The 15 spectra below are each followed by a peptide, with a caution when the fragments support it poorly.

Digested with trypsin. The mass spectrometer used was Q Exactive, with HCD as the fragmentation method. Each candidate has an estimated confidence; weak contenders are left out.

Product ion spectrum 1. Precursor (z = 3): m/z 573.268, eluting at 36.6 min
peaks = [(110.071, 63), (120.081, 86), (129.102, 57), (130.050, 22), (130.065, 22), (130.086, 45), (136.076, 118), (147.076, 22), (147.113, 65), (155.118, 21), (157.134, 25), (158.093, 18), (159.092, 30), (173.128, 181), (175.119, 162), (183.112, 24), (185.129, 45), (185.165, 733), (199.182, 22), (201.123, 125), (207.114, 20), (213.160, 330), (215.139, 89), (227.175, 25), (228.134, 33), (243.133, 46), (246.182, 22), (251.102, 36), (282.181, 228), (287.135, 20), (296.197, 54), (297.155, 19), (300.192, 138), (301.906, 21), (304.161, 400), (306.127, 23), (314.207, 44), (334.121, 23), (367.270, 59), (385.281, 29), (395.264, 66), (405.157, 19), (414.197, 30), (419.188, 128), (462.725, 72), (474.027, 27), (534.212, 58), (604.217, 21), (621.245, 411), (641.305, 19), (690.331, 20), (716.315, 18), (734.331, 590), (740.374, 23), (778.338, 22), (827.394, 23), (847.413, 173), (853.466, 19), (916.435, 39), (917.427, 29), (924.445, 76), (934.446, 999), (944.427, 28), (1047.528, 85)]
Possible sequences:
1. LEM(+15.99)WAFPHEDEAVK: 85%
Bond coverage: 6 of 13; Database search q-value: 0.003; Order taken from the database: L1-E2, M3-F6, E9-A12
Marked peaks:
ion	m/z
y3-NH3	300.192
a2	215.139
immonium F	120.081
y8	924.445
y8++	462.725
y1	147.113
immonium H	110.071
y1-H2O	129.102
b2	243.133
y1-NH3	130.086
immonium W	159.092
y7++	414.197
y7	827.394
y2	246.182
y6	690.331

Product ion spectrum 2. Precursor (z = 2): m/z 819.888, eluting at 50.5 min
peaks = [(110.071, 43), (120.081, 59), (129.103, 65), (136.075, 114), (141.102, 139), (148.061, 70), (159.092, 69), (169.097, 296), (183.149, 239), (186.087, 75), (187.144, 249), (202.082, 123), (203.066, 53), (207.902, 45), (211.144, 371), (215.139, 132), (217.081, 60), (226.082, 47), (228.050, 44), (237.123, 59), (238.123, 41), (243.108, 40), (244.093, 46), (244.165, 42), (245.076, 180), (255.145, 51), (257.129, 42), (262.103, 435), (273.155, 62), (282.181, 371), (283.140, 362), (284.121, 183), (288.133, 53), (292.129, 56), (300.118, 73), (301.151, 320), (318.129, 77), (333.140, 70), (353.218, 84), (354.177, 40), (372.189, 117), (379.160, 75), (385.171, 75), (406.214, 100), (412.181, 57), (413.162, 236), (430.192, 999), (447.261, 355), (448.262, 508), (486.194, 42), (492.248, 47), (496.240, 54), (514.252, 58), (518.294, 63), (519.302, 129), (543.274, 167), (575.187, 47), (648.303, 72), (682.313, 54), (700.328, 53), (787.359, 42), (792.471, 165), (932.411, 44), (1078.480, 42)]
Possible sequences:
1. TLSETWSYQLPANE: 90%
Bond coverage: 6 of 13; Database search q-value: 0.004; Order taken from the database: T1-L2, S3-Q9
Marked peaks:
ion	m/z
y4	430.192
y2	262.103
LPA internal	282.181
PAN internal	283.140
a2	187.144
y4-NH3	413.162
y2-NH3	245.076
y5	543.274
b2	215.139
immonium Y	136.075
SET internal	318.129
SYQ internal	379.160
SET-H2O internal	300.118
y1	148.061
y3	333.140
immonium W	159.092
b5-H2O	514.252
y4-H2O	412.181
b6-H2O	700.328
SYQL internal	492.248
y2-H2O	244.093
b9-H2O	1078.480
b7-H2O	787.359

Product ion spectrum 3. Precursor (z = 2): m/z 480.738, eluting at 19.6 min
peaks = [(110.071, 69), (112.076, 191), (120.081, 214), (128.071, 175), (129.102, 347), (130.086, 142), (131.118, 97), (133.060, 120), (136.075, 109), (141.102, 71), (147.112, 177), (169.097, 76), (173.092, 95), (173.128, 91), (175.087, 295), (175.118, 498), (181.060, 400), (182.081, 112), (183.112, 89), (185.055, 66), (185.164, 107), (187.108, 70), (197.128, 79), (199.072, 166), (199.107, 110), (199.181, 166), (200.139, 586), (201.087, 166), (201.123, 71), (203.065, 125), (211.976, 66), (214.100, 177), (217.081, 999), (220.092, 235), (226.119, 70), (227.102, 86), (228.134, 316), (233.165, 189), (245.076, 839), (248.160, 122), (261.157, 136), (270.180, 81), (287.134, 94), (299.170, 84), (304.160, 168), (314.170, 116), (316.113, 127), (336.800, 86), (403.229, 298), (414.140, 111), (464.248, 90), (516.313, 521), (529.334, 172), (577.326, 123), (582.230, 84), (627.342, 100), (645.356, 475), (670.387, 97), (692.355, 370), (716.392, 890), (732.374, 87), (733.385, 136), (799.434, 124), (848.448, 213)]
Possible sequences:
1. DEAELVER: 95%
Bond coverage: 6 of 7; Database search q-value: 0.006; Order taken from the database: D1-E2
Marked peaks:
ion	m/z
a2	217.081
y6	716.392
b2	245.076
y4	516.313
y1	175.118
y5	645.356
y3	403.229
y2	304.160
b3	316.113
AEL internal	314.170
y5-H2O	627.342
y2-NH3	287.134

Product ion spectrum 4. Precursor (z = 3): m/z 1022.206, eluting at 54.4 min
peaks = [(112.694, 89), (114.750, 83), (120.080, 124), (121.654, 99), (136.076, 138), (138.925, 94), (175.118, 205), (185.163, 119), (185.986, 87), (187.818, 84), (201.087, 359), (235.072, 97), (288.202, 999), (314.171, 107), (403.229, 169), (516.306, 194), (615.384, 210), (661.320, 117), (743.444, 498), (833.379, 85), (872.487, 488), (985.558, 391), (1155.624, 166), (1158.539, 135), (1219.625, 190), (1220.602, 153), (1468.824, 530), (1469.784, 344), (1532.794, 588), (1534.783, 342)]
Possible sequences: none found

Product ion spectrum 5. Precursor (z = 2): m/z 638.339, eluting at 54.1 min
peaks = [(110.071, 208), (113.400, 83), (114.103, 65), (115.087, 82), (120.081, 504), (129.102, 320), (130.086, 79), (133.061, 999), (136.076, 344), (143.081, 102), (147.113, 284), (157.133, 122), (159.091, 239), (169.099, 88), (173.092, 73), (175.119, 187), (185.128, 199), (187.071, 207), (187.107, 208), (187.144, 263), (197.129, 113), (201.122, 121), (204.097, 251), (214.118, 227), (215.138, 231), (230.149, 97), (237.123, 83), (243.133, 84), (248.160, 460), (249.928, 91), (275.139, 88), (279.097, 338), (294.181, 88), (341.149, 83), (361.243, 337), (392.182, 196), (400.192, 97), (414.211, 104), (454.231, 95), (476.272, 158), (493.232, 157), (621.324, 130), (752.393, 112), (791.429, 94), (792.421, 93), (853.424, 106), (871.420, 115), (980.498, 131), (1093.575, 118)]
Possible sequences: no reliable match

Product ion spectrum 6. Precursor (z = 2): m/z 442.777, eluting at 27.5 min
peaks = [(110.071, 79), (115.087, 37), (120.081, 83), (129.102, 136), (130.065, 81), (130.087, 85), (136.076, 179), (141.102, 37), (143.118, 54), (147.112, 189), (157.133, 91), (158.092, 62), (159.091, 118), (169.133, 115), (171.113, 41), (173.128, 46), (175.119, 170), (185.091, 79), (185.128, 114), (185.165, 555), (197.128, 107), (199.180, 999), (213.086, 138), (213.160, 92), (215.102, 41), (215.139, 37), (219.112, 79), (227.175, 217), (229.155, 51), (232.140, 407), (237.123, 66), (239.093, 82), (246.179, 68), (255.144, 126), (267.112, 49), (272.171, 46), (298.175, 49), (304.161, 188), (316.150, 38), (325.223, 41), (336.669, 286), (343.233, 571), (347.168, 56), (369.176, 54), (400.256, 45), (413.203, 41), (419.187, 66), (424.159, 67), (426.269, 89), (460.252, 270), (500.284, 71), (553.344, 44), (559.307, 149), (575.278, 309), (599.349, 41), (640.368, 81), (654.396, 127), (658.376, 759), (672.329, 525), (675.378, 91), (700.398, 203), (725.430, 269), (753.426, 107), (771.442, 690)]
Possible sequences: not identified

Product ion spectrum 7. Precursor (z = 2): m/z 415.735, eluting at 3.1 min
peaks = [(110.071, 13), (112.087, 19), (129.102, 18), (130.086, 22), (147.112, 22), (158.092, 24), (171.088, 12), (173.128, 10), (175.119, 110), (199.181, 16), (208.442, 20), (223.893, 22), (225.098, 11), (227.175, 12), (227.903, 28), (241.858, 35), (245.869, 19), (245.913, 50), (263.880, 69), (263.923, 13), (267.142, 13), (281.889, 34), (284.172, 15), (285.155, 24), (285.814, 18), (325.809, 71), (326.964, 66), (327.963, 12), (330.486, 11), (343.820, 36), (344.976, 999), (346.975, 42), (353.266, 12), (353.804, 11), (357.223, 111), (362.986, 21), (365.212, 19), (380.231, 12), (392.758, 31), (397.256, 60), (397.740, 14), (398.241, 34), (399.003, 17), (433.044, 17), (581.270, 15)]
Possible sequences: unassigned

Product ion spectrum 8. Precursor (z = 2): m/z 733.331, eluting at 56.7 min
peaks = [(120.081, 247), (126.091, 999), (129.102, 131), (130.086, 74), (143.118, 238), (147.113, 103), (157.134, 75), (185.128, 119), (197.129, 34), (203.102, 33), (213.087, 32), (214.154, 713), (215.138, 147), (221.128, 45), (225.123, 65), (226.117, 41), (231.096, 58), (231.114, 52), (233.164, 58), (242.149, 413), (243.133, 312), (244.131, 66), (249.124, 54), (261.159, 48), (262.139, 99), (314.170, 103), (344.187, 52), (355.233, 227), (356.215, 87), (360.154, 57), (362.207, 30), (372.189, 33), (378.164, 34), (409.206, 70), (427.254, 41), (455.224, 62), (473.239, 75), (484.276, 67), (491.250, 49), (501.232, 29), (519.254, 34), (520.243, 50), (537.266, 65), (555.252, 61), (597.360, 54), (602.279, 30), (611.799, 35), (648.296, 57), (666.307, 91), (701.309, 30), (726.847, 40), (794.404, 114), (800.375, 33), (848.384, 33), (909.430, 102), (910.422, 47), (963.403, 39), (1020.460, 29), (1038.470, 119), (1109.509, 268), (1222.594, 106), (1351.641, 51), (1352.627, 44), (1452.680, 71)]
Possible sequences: none found

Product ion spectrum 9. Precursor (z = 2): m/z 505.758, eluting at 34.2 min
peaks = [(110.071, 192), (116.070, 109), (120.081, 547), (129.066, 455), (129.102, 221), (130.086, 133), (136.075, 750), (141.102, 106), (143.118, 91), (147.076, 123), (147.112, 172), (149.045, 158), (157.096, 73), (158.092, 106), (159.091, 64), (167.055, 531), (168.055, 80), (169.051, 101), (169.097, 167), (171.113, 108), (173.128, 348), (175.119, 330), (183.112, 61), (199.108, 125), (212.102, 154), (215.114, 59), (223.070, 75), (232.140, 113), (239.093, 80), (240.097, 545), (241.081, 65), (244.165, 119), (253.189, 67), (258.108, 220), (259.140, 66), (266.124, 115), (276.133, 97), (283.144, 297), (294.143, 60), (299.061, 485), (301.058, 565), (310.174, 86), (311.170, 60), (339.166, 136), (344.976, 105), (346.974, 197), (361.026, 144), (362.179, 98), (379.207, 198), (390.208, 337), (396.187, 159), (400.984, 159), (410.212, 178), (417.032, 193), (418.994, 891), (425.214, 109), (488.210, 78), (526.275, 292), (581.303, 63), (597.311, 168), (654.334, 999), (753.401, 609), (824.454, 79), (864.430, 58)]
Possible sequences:
1. EQVGAFFGR: 99%
Bond coverage: 7 of 8; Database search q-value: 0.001; Order taken from the database: E1-Q2
Marked peaks:
ion	m/z
y6	654.334
y7	753.401
immonium F	120.081
b2-H2O	240.097
y1	175.119
y4	526.275
b2	258.108
y3	379.207
y5	597.311
b4-H2O	396.187
b3-H2O	339.166
y2	232.140
y1-NH3	158.092
y3-NH3	362.179
GAF internal	276.133
b2-NH3	241.081
y2-NH3	215.114
y8-NH3	864.430

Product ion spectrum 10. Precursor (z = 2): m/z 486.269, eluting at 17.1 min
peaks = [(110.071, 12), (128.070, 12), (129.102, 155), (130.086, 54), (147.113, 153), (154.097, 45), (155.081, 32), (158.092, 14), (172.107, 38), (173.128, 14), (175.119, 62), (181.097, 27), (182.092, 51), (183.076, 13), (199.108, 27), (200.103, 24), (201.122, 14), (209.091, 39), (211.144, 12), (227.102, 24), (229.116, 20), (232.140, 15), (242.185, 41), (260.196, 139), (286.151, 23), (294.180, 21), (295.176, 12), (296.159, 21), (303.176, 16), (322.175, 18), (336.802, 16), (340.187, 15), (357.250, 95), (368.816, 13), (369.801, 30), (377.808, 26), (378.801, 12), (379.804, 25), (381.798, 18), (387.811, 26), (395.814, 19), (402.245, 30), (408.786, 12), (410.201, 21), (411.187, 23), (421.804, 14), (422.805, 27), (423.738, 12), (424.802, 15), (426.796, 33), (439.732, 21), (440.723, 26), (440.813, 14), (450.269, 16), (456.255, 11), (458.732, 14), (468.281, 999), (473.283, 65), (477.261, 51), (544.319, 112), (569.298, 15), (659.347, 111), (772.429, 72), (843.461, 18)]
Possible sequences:
1. QALEQVQR: 95%
Bond coverage: 6 of 7; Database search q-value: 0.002; Order taken from the database: E4-Q5
Marked peaks:
ion	m/z
y5	659.347
y6	772.429
y1	175.119
b2-H2O	182.092
p-H2O++	477.261
a2	172.107
y3	402.245
b2	200.103
y2-NH3	286.151
b3-NH3	296.159
y7	843.461
y2	303.176
y1-NH3	158.092
b2-NH3	183.076
b3-H2O	295.176

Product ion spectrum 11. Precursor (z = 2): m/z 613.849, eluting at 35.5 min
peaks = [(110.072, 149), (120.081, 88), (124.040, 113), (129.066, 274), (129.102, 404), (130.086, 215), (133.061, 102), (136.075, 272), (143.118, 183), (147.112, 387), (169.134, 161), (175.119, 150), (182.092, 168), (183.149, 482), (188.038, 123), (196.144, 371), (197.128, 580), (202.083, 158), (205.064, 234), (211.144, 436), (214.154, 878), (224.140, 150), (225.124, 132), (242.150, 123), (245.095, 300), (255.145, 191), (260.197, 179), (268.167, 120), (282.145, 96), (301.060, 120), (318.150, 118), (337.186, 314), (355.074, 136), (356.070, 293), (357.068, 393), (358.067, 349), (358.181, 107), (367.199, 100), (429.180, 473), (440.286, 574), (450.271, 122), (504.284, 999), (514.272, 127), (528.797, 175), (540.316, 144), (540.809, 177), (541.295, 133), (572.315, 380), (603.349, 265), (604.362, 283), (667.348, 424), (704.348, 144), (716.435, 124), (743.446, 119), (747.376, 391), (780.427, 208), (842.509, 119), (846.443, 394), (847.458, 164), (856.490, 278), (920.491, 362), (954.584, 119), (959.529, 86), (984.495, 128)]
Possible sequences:
1. GLPLVGSVHYGK: 90%
Bond coverage: 6 of 11; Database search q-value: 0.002; Order taken from the database: G1-L2, G6-H9, Y10-G11
Marked peaks:
ion	m/z
y1-H2O	129.102
y8	846.443
y7	747.376
y1	147.112
immonium Y	136.075
y1-NH3	130.086
a2	143.118
y10++	528.797
immonium H	110.072
b3	268.167
y3	367.199
y9	959.529

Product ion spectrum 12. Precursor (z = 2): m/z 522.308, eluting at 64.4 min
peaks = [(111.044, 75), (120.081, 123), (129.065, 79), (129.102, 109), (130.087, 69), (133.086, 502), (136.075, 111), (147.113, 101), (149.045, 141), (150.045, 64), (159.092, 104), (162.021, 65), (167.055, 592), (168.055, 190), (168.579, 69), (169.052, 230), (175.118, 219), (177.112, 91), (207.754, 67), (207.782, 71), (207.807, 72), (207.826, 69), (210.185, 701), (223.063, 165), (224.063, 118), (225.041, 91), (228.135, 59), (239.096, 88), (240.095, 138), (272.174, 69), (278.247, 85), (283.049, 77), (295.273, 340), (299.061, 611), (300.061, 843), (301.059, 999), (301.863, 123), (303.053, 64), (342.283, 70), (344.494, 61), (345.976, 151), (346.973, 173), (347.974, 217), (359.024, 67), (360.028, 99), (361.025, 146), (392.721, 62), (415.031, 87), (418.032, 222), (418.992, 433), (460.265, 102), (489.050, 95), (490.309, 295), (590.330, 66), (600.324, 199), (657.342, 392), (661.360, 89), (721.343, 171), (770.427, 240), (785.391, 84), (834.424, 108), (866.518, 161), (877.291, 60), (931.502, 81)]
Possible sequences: none found

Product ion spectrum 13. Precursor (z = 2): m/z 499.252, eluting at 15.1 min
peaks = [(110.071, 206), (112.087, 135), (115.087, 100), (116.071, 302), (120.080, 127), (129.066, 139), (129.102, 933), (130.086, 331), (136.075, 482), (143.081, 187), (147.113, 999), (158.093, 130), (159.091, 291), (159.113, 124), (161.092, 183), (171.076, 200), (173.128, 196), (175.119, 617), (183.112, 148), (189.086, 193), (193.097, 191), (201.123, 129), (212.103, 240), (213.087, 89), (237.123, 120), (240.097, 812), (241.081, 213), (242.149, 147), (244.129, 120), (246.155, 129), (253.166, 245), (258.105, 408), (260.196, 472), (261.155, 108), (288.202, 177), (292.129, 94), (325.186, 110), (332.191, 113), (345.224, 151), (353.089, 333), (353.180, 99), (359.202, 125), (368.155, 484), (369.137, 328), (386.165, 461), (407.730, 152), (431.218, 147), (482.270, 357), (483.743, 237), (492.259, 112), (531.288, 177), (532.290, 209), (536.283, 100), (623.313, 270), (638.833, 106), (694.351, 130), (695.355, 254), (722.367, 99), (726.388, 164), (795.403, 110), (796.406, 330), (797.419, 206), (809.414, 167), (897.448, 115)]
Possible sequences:
1. STSVSGFANK: 95%
Bond coverage: 6 of 9; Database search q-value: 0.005; Order taken from the database: S1-T2, S3-V4, G6-F7
Marked peaks:
ion	m/z
y1	147.113
y1-H2O	129.102
b3-H2O	258.105
y1-NH3	130.086
y6	623.313
b2-H2O	171.076
b2	189.086
a2	161.092
y8	809.414
immonium F	120.080
y2-NH3	244.129
y3	332.191
y2	261.155
y5	536.283
y7-NH3++	353.180
SGF internal	292.129

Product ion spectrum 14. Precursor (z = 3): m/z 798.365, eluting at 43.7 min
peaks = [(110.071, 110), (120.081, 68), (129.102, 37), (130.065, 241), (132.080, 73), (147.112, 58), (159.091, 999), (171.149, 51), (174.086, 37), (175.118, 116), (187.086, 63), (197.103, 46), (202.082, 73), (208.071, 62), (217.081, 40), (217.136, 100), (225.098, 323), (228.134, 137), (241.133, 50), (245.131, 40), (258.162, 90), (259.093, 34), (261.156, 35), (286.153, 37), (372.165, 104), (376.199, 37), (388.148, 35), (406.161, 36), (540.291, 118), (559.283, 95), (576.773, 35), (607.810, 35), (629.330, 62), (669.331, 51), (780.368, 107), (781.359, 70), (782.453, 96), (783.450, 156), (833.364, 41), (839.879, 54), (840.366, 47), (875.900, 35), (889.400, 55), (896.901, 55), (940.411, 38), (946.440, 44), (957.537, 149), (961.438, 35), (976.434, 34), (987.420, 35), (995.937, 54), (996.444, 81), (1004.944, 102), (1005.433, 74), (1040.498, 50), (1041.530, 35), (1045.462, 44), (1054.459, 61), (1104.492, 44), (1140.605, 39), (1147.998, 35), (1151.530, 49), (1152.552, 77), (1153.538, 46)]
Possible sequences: no confident match

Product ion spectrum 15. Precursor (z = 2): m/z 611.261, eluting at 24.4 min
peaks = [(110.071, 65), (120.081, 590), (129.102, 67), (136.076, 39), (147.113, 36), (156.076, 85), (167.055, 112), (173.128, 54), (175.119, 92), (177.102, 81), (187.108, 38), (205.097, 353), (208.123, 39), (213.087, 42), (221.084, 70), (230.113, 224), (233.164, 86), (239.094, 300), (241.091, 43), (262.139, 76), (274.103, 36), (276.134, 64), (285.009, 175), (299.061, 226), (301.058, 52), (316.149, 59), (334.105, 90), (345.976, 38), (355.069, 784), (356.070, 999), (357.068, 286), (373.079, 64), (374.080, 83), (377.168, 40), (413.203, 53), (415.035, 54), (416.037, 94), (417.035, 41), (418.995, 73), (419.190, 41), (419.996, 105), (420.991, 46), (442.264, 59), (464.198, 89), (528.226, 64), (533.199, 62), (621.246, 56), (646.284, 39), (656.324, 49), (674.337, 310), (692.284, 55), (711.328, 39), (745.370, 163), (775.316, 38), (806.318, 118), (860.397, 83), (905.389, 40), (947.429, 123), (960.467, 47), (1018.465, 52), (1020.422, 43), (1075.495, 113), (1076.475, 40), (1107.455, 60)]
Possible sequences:
1. ADM(+15.99)IELTM(+15.99)EH: 65%
Marked peaks:
ion	m/z
b3	334.105
y1	156.076
immonium H	110.071
y4	533.199
y5	646.284
y6-CH4SO	711.328
y6	775.316